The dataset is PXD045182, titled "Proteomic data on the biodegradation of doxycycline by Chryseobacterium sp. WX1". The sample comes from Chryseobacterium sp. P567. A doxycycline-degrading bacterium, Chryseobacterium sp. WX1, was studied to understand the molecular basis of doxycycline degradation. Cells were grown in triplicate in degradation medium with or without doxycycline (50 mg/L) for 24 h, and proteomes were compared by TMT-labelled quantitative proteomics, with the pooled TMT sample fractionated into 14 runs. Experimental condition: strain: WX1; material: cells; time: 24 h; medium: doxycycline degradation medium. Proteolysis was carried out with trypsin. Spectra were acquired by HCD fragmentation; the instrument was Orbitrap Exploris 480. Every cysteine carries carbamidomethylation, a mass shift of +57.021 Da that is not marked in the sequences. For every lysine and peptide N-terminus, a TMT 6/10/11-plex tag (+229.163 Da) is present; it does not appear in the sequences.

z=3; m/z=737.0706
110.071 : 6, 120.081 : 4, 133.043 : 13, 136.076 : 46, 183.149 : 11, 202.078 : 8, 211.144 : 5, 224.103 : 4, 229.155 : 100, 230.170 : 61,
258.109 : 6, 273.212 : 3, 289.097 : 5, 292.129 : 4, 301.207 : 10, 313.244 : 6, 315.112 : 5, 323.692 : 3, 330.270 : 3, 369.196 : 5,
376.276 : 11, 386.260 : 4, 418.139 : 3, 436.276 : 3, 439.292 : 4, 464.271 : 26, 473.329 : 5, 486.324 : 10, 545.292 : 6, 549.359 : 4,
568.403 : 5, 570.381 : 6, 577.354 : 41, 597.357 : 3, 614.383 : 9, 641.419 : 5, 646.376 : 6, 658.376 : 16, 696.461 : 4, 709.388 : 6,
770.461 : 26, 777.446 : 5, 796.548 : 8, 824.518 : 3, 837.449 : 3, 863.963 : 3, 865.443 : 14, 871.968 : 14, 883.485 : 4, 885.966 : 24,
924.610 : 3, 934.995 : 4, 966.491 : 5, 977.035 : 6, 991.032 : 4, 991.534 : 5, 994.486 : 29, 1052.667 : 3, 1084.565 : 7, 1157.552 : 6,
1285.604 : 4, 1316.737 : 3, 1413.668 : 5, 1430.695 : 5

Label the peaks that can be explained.
229.155 -> y2 +PL, 439.292 -> y4 +PL, 796.548 -> y5 +K, 924.610 -> y6 +Q, 1052.667 -> y7 +Q, 301.207 -> b1 +A, 464.271 -> b2 +Y, 577.354 -> b3 +I, 865.443 -> b5 +CQ, 994.486 -> b6 +E, 1157.552 -> b7 +Y, 1285.604 -> b8 +Q, 1413.668 -> b9 +Q, 885.966 -> b10++ +K, 991.032 -> b12++ +PL, 211.144 -> y2-H2O, 273.212 -> a1, 436.276 -> a2, 549.359 -> a3, 837.449 -> a5, 966.491 -> a6, 258.109 -> int QE, 289.097 -> int CQ, 292.129 -> int YQ, 418.139 -> int CQE, 486.324 -> int QK, 568.403 -> int KPL, 614.383 -> int QQK, 696.461 -> int QKPL, 777.446 -> int YQQK, 133.043 -> Imm-C(cam), 136.076 -> Imm-Y, 230.170 -> intact tag, 991.534 -> b12++ M+1

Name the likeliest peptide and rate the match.
AYICQEYQQKPLPL
Estimated confidence: 0.99
Also possible: nothing close

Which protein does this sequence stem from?
Lysophospholipid acyltransferase family protein (EG352_09360, A0A1Z3W3I6, Chryseobacterium indologenes), residues 437 to 450 (shared; other genes: 5).

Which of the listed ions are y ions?
y2, y4, y5, y6 and y7.

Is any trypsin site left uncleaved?
None were missed.

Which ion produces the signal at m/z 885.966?
m/z 885.966 = b10++; the first 10 residues (AYICQEYQQK), charge 2+.